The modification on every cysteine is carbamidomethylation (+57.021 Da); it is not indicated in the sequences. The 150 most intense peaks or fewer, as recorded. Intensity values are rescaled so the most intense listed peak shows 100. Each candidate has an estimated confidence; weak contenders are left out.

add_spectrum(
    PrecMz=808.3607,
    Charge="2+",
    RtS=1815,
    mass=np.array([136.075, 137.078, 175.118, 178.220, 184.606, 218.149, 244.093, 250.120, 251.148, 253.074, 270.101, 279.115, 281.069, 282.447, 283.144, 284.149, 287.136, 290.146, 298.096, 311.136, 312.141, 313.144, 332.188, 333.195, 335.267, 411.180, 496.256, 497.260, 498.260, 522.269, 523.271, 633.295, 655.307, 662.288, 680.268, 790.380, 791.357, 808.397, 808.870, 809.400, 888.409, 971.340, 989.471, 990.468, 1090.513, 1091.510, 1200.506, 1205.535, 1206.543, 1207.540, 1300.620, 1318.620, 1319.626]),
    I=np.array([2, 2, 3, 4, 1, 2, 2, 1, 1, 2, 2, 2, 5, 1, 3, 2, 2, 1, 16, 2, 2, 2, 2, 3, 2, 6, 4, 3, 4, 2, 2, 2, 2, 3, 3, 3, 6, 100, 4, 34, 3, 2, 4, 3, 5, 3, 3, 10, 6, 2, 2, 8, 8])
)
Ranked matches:
  CHLDTTGTYTQYR 99%
Modifications: only the fixed ones
Molecular formula: C68H102N20O24S
Explained intensity: 28%
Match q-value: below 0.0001
Peak annotations: 136.075 immonium Y, 175.118 y(1), 251.148 internal HL, 270.101 a(2), 298.096 b(2), 411.180 b(3), 888.409 y(7), 989.471 y(8), 990.468 y(8) isotope, 1090.513 y(9), 1091.510 y(9) isotope, 1205.535 y(10), 1206.543 y(10) isotope, 1207.540 y(10) 2nd isotope, 1300.620 y(11)-H2O, 1318.620 y(11), 1319.626 y(11) isotope

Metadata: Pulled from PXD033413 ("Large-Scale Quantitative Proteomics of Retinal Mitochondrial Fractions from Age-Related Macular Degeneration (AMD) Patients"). Species: Homo sapiens. Sample conditions: material: retinal pigment epithelium, organelle-enriched fraction; clinical group: no AMD (Minnesota Grading System stage 1). Proteolytic enzyme: trypsin. MS/MS acquired on Orbitrap Fusion Lumos.